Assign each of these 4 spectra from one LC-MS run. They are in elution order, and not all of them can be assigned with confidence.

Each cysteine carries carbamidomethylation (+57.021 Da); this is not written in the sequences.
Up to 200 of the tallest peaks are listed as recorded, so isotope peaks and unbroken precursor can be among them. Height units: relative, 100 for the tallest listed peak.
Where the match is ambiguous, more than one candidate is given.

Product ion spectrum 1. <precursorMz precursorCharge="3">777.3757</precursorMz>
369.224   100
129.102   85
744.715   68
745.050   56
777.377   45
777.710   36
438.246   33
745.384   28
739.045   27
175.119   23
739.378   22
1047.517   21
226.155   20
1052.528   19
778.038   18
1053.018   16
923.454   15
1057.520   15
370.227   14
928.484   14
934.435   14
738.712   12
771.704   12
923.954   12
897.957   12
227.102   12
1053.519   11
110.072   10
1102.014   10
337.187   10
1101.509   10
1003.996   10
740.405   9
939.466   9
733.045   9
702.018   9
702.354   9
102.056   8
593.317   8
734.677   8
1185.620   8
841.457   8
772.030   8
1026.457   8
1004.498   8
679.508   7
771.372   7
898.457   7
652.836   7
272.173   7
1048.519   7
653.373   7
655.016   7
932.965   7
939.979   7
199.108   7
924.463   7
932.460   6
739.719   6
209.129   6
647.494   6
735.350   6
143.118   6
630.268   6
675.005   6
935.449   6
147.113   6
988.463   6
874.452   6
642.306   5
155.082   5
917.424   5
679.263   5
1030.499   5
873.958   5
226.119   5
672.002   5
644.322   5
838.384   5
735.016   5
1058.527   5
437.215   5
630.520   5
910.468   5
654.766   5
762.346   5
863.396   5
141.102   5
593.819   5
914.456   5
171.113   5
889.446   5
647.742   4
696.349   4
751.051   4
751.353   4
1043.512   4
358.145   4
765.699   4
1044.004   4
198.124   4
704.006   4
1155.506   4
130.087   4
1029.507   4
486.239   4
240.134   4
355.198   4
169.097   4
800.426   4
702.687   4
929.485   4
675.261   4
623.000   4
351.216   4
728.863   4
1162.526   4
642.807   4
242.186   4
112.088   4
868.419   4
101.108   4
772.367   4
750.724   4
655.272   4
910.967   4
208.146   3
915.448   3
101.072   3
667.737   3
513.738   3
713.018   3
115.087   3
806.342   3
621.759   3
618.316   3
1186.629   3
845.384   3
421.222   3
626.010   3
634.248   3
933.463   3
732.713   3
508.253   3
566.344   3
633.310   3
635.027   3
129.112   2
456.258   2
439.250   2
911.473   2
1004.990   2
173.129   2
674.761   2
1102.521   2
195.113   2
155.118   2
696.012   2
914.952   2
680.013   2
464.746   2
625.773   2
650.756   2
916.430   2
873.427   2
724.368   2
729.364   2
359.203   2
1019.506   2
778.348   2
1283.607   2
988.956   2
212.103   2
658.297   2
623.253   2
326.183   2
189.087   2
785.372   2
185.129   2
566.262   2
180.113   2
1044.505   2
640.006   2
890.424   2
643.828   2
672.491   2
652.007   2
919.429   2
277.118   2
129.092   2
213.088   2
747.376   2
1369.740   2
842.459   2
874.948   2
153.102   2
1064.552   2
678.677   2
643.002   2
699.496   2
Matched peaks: 175.119 y1+ +R, 272.173 y2+ +P, 369.224 y3+ +P, 751.353 y6+ +SKS[+79.9663], 838.384 y7+ +S, 1026.457 y9+ +ST, 513.738 y9++, 1155.506 y10+ +E, 1283.607 y11+ +K, 642.306 y11++, 988.463 y17++, 1101.509 y19++ +PE, 734.677 y19+++, 226.155 b2+ +KP, 355.198 b3+ +E, 486.239 b4+ +M, 633.310 b5+ +F, 762.346 b6+ +E, 863.396 b7+ +T, 934.435 b8+ +A, 1047.517 b9+ +I, 652.836 b11++ +KE, 696.349 b12++ +S, 897.957 b16++, 351.216 y3-H2O+, 438.246 y4-H3PO4+, 566.344 y5-H3PO4+, 653.373 y6-H3PO4+, 740.405 y7-H3PO4+, 841.457 y8-H3PO4+, 928.484 y9-H3PO4+, 464.746 y9-H3PO4++, 1057.520 y10-H3PO4+, 1185.620 y11-H3PO4+, 593.317 y11-H3PO4++, 1369.740 y13-H3PO4+, 800.426 y15-H3PO4++, 873.958 y16-H3PO4++, 939.466 y17-H3PO4++, 1003.996 y18-H3PO4++, 1052.528 y19-H3PO4++, 208.146 b2-H2O+, 209.129 b2-NH3+, 337.187 b3-H2O+, 169.097 b3-H2O++, 845.384 b7-H2O+, 916.430 b8-H2O+, 1029.507 b9-H2O+, 1030.499 b9-NH3+, 643.828 b11-H2O++, 644.322 b11-NH3++, 889.446 b16-NH3++, 932.460 b17-H3PO4++, 101.108 a1+, 744.715 precursor-H3PO4+++, 771.372 precursor-H2O+++, 771.704 precursor-NH3+++, 777.377 precursor+++, 185.129 int(AI), 189.087 int(ST), 195.113 int(PP), 199.108 int(PE-CO), 227.102 int(PE), 242.186 int(IK), 277.118 int(FE), 358.145 int(PEM), 102.056 immonium E, 112.088 immonium R-NH3, 129.112 immonium R, 370.227 y3+ iso1, 439.250 y4-H3PO4+ iso1, 593.819 y11-H3PO4++ iso1, 642.807 y11++ iso1, 735.016 y19+++ iso1, 735.350 y19+++ iso2, 745.050 precursor-H3PO4+++ iso1, 745.384 precursor-H3PO4+++ iso2, 777.710 precursor+++ iso1, 778.038 precursor+++ iso2, 842.459 y8-H3PO4+ iso1, 874.452 y16-H3PO4++ iso1, 874.948 y16-H3PO4++ iso2, 898.457 b16++ iso1, 929.485 y9-H3PO4+ iso1, 932.965 b17-H3PO4++ iso1, 933.463 b17-H3PO4++ iso2, 1004.498 y18-H3PO4++ iso1, 1048.519 b9+ iso1, 1058.527 y10-H3PO4+ iso1, 1102.014 y19++ iso1, 1102.521 y19++ iso2, 1186.629 y11-H3PO4+ iso1
Possible sequences:
1) KPEMFETAIKESTSSKS[+79.9663]PPR [0.98]

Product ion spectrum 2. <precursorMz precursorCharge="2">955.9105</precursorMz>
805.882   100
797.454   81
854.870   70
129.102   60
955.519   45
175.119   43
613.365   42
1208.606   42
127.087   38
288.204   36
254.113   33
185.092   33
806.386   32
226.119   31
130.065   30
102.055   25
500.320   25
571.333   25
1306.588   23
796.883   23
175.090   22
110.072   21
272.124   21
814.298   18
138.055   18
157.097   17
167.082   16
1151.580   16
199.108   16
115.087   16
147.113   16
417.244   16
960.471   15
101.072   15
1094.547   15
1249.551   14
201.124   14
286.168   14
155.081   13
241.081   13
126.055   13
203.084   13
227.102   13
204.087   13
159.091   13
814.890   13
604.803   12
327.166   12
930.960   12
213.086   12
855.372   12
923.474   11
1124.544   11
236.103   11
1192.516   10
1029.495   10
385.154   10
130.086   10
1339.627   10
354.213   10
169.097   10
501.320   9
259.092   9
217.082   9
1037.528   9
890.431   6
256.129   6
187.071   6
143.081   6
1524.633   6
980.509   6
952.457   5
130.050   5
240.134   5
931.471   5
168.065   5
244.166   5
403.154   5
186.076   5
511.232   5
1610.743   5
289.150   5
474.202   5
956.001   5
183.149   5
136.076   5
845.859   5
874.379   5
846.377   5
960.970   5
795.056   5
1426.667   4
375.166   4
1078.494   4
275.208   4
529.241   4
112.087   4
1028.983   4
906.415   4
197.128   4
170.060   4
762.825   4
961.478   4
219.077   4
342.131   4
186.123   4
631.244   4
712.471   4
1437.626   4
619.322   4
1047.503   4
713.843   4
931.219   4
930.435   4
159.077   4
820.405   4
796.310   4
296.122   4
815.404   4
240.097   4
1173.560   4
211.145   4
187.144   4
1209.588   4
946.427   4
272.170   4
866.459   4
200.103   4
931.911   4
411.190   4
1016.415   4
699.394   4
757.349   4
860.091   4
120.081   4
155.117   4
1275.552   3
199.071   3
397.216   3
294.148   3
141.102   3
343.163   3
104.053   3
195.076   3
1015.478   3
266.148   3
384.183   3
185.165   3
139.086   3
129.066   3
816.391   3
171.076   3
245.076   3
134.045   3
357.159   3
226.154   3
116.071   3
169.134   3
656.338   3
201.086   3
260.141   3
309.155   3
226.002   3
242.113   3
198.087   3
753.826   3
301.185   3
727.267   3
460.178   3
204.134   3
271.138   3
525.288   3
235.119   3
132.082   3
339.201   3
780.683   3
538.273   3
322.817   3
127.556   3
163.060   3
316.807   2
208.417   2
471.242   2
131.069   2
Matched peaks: 175.119 y1+ +R, 288.204 y2+ +L, 417.244 y3+ +E, 613.365 y5+ +PV, 797.454 y7+ +PS, 1078.494 y10+ +GGS[+79.9663], 1192.516 y12+ +GG, 1249.551 y13+ +G, 1306.588 y14+ +G, 1437.626 y15+ +M, 1524.633 y16+ +S, 762.825 y16++, 854.870 y18++ +PS, 203.084 b2+ +AM, 474.202 b5+ +PSS, 866.459 y8-H3PO4+, 946.427 y8-H2O+, 980.509 y10-H3PO4+, 1037.528 y11-H3PO4+, 1094.547 y12-H3PO4+, 1151.580 y13-H3PO4+, 1208.606 y14-H3PO4+, 604.803 y14-H3PO4++, 1339.627 y15-H3PO4+, 1426.667 y16-H3PO4+, 713.843 y16-H3PO4++, 753.826 y16-H2O++, 757.349 y17-H3PO4++, 1610.743 y18-H3PO4+, 805.882 y18-H3PO4++, 845.859 y18-H2O++, 175.090 a2+, 157.097 int(PS-CO), 167.082 int(PS-H2O), 169.134 int(PV-CO), 185.092 int(PS), 197.128 int(PV), 219.077 int(SM), 254.113 int(PSS-H2O), 272.124 int(PSS), 102.055 immonium E, 104.053 immonium M, 112.087 immonium R-NH3, 806.386 y18-H3PO4++ iso1, 855.372 y18++ iso1
Possible sequences:
1) AMPSSMGGGGGGS[+79.9663]PSPVELR [0.98]

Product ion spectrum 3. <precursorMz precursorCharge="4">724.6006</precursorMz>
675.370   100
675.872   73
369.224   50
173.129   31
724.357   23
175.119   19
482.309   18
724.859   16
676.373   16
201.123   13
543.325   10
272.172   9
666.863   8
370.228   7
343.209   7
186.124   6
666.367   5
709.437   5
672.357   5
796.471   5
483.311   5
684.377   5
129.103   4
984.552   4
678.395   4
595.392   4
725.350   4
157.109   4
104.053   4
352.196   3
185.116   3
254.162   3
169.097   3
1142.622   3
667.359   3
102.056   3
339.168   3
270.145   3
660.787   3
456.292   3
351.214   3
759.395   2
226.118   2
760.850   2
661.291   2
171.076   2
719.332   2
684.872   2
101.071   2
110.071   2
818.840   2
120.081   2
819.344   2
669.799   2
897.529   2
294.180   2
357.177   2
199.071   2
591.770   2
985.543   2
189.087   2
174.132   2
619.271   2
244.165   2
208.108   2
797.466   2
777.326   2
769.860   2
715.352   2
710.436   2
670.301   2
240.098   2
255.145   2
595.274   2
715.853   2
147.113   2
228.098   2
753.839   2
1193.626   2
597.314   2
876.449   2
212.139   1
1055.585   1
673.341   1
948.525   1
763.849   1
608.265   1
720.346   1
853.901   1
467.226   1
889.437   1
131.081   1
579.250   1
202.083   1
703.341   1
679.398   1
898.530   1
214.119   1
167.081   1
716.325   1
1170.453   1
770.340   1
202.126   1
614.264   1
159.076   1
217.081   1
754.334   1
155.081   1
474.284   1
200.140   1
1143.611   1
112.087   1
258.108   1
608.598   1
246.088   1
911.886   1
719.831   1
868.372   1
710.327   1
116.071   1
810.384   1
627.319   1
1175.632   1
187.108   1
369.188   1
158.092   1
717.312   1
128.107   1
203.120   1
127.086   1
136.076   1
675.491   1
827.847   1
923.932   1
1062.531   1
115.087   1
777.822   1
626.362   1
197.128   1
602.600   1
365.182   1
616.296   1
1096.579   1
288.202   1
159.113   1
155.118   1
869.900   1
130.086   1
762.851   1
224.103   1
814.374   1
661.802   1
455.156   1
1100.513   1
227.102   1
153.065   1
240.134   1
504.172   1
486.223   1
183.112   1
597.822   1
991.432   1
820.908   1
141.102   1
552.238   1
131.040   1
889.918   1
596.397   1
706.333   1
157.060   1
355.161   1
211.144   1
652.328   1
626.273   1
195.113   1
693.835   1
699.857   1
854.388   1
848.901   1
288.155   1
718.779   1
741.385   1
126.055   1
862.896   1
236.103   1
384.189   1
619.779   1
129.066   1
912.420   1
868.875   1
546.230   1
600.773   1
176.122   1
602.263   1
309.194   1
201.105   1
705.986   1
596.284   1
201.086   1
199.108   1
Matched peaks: 175.119 y1+ +R, 272.172 y2+ +P, 369.224 y3+ +P, 185.116 y3++, 482.309 y4+ +I, 595.392 y5+ +I, 709.437 y6+ +N, 796.471 y7+ +S, 984.552 y9+ +ST, 1055.585 y10+ +A, 1142.622 y11+ +S, 201.123 b2+ +TV, 288.155 b3+ +S, 455.156 b4+ +S[+79.9663], 1170.453 b10+, 777.326 b15++, 827.847 b16++ +T, 157.109 y1-H2O+, 158.092 y1-NH3+, 254.162 y2-H2O+, 255.145 y2-NH3+, 351.214 y3-H2O+, 352.196 y3-NH3+, 183.112 b2-H2O+, 270.145 b3-H2O+, 357.177 b4-H3PO4+, 652.328 b7-H3PO4+, 818.840 b16-H2O++, 868.372 b17-H2O++, 911.886 b18-H2O++, 173.129 a2+, 720.346 precursor-NH3++++, 127.086 int(PG-CO), 131.081 int(SA-CO), 155.081 int(PG), 159.076 int(SA), 159.113 int(VS-CO), 169.097 int(VS-H2O), 171.076 int(ST-H2O), 187.108 int(VS), 189.087 int(ST), 195.113 int(PP), 199.108 int(PT), 202.083 int(SN), 211.144 int(IP), 384.189 int(PGSAA), 112.087 immonium R-NH3, 174.132 a2+ iso1, 176.122 y1+ iso1, 202.126 b2+ iso1, 370.228 y3+ iso1, 483.311 y4+ iso1, 596.397 y5+ iso1, 710.436 y6+ iso1, 777.822 b15++ iso1, 819.344 b16-H2O++ iso1, 868.875 b17-H2O++ iso1
Possible sequences:
1) TVSS[+79.9663]PPTS[+79.9663]PRPGSAATVSASTSNIIPPR [0.40]
2) TVS[+79.9663]SPPTS[+79.9663]PRPGSAATVSASTSNIIPPR [0.15]
3) TVSS[+79.9663]PPTSPRPGS[+79.9663]AATVSASTSNIIPPR [0.10]
4) TVSS[+79.9663]PPT[+79.9663]SPRPGSAATVSASTSNIIPPR [0.05]

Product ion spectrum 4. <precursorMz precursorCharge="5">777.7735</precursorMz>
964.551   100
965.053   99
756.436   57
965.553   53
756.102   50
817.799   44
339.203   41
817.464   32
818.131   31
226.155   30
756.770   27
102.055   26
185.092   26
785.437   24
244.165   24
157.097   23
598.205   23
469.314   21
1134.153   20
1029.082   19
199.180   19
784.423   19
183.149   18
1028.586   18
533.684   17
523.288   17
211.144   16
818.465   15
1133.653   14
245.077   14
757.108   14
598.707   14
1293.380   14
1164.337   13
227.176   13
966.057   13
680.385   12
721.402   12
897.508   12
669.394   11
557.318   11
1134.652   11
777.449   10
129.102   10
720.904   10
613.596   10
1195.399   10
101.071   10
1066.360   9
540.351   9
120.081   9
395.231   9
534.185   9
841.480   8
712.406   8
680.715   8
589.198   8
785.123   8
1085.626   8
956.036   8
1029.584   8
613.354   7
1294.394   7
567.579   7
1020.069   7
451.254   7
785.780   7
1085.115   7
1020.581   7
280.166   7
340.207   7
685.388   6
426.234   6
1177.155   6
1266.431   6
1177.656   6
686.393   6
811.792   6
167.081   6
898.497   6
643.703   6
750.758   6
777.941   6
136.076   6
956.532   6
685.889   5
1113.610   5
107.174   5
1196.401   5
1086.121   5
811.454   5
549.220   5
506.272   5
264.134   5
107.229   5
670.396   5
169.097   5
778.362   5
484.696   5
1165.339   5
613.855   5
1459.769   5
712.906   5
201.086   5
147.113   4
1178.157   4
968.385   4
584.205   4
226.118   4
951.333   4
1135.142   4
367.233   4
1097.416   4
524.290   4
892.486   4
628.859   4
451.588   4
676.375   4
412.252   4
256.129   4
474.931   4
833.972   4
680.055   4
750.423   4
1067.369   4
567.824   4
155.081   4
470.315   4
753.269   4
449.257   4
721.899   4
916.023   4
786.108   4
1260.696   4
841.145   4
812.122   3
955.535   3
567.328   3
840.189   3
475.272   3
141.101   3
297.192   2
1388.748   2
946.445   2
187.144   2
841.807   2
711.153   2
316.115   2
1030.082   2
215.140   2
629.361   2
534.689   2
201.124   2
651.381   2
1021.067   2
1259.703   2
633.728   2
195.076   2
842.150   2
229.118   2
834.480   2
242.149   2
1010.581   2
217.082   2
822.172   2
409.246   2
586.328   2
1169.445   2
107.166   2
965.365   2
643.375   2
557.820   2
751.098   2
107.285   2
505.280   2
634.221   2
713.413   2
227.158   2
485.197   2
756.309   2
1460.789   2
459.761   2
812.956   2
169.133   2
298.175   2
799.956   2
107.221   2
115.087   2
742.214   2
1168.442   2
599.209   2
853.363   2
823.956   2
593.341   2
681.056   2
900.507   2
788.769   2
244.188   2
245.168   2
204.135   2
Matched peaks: 147.113 y1+ +K, 244.165 y2+ +P, 469.314 y4+ +PK, 540.351 y5+ +A, 669.394 y6+ +E, 784.423 y7+ +D, 897.508 y8+ +L, 449.257 y8++, 1010.581 y9+ +I, 823.956 y15++, 916.023 y17++ +AL, 964.551 y18++ +P, 643.375 y18+++, 1028.586 y19++ +Q, 1085.115 y20++ +L, 1133.653 y21++ +P, 756.102 y21+++, 1177.155 y22++ +S, 785.123 y22+++, 817.464 y23+++ +P, 841.145 y24+++ +A, 227.176 b2+ +LL, 753.269 b6+, 1164.337 b9+ +S[+79.9663]ED, 1293.380 b10+ +E, 129.102 y1-H2O+, 226.155 y2-H2O+, 651.381 y6-H2O+, 956.036 y18-NH3++, 1020.069 y19-NH3++, 951.333 b8-H3PO4+, 1066.360 b9-H3PO4+, 1195.399 b10-H3PO4+, 1266.431 b11-H3PO4+, 199.180 a2+, 141.101 int(AP-CO), 157.097 int(PS-CO), 167.081 int(PS-H2O), 169.097 int(AP), 183.149 int(PL-CO), 185.092 int(PS), 201.086 int(EA), 201.124 int(LD-CO), 211.144 int(PL), 217.082 int(ED-CO), 226.118 int(QP), 229.118 int(LD), 242.149 int(LQ), 245.077 int(ED), 256.129 int(APS), 280.166 int(SPL-H2O), 297.192 int(APK), 298.175 int(SPL), 316.115 int(DEA), 339.203 int(PLQ), 395.231 int(PSPL), 426.234 int(SPLQ), 523.288 int(PSPLQ), 101.071 immonium Q, 102.055 immonium E, 227.158 y2-H2O+ iso1, 245.168 y2+ iso1, 340.207 int(PLQ) iso1, 470.315 y4+ iso1, 524.290 int(PSPLQ) iso1, 670.396 y6+ iso1, 756.436 y21+++ iso1, 756.770 y21+++ iso2, 757.108 y21+++ iso3, 817.799 y23+++ iso1, 818.131 y23+++ iso2, 818.465 y23+++ iso3, 841.480 y24+++ iso1, 841.807 y24+++ iso2, 956.532 y18-NH3++ iso1, 965.053 y18++ iso1, 965.553 y18++ iso2, 966.057 y18++ iso3, 1029.082 y19++ iso1, 1029.584 y19++ iso2, 1030.082 y19++ iso3, 1067.369 b9-H3PO4+ iso1, 1134.153 y21++ iso1, 1134.652 y21++ iso2, 1165.339 b9+ iso1, 1177.656 y22++ iso1, 1178.157 y22++ iso2, 1196.401 b10-H3PO4+ iso1, 1294.394 b10+ iso1
Possible sequences:
1) LLEDS[+79.9663]DS[+79.9663]EDEAAPSPLQPALRPNPTAILDEAPKPK [0.98]

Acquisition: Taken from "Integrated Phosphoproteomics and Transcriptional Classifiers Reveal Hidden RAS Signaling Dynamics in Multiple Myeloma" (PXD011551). The specimen is from Homo sapiens. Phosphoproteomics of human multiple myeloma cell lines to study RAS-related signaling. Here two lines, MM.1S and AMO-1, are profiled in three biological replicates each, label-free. Sample details: health: multiple myeloma; strain: MM.1S; extract: phosphopeptide enrichment (Fe3+-IMAC). Protease used: trypsin. Instrument: Q Exactive Plus, HCD.